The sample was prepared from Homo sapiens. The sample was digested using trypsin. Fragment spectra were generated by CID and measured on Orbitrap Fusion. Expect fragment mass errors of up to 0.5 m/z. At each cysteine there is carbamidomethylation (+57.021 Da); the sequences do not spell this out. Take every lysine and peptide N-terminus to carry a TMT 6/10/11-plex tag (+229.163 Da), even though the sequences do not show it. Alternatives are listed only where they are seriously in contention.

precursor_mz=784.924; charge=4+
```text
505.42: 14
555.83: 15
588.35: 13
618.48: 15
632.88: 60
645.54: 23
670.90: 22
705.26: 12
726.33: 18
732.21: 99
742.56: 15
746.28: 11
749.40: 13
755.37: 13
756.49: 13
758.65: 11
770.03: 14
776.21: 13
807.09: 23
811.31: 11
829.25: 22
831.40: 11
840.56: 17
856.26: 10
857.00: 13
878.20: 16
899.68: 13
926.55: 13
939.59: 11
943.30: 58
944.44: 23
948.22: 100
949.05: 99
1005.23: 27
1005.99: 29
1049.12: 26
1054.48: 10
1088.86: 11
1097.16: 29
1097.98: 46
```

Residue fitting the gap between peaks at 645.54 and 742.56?
Observed difference: 97.02. Matching residue: proline (P). Residue mass: 97.05.

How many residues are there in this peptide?
23 residues.

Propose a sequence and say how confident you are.
SSPSGPSNPSNPSVEEKLEHLEK
Est. probability: 99%

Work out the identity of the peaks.
505.42 -> y2; 588.35 -> b4; 618.48 -> y3; 632.88 -> y12^3+; 645.54 -> b5; 732.21 -> y15^3+; 742.56 -> b6; 755.37 -> y4; 807.09 -> y9^2+; 926.55 -> b8-NH3; 943.30 -> b8; 944.44 -> b8 isotope; 1005.99 -> y13^2+; 1049.12 -> y14^2+; 1097.98 -> y15^2+

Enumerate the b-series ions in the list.
b4, b5, b6 and b8.

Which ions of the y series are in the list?
y2, y3, y4, y9, y12, y13, y14 and y15.

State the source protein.
BRI3-binding protein (BRI3BP, Q8WY22), residues 207 to 229.